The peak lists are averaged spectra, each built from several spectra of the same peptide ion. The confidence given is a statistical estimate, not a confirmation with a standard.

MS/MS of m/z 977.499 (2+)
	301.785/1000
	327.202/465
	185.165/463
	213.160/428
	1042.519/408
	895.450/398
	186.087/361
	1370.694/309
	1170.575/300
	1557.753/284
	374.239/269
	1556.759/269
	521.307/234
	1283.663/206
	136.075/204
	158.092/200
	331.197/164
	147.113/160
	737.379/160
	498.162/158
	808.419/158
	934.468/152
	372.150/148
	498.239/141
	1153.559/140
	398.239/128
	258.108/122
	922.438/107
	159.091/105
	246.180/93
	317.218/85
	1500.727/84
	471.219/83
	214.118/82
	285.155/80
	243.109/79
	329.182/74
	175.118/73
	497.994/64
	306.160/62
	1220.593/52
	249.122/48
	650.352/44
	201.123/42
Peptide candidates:
- IVNAGESLQFSASEFGAVK (prob. 99%)
PTMs: none
Elemental formula: C87H136N22O29
Monoisotopic mass: 1952.9844 Da
Intensity explained: 71%
Cleavages seen: 16 of 18
Taxon: Escherichia coli
Marked peaks: 327.202 (b3); 185.165 (a2); 213.160 (b2); 1042.519 (y10); 895.450 (y9); 186.087 (int. NA); 1370.694 (y13); 1170.575 (y11); 1557.753 (y15+i); 374.239 (y4); 1556.759 (y15); 521.307 (y5); 1283.663 (y12); 158.092 (int. NA-CO); 147.113 (y1); 737.379 (y7); 808.419 (y8); 372.150 (int. NAGE); 1153.559 (y11-NH3); 398.239 (b4); 258.108 (int. AGE); 246.180 (y2); 317.218 (y3); 214.118 (int. VN); 285.155 (int. VNA); 243.109 (int. NAG); 329.182 (int. SLQ); 650.352 (y6); 201.123 (int. SL)

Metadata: Species of origin: Escherichia coli. Fragmentation was carried out by HCD.